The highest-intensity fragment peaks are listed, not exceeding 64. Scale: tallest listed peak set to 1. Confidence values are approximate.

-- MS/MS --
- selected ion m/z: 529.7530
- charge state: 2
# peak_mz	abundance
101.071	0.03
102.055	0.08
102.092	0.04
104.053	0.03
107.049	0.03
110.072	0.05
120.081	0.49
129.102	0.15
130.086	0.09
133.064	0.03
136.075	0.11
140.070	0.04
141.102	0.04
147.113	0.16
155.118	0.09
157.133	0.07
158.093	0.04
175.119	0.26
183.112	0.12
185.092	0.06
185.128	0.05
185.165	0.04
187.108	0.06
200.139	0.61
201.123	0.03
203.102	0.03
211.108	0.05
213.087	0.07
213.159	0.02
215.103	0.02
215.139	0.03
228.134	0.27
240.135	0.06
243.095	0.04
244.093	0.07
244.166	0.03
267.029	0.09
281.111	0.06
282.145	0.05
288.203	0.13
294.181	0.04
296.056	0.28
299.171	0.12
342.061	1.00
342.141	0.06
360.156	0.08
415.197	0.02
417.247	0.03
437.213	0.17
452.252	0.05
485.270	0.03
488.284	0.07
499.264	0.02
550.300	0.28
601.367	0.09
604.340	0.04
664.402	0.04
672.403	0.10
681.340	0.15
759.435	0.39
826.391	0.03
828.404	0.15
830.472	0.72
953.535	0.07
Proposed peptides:
1. ETFMLFDR - 0.99
Mods: none | Theoretical neutral mass: 1057.4903 Da | Error: +1.1 ppm | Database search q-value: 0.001
Assigned peaks:
| m/z | ion |
|---|---|
| 175.119 | y(1) |
| 437.213 | y(3) |
| 550.300 | y(4) |
| 681.340 | y(5) |
| 828.404 | y(6) |
| 158.093 | y(1)-NH3 |
| 213.087 | b(2)-H2O |
| 360.156 | b(3)-H2O |
| 102.055 | a(1) |
| 203.102 | a(2) |
| 104.053 | immonium M |
| 120.081 | immonium F |

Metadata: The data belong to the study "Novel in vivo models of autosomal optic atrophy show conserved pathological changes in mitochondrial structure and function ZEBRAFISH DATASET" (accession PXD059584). The sample derives from Danio rerio. The enzyme used for digestion was trypsin. MS instrument: Q Exactive. Fragment m/z values are singly charged equivalents where a charge could be assigned, and as recorded otherwise.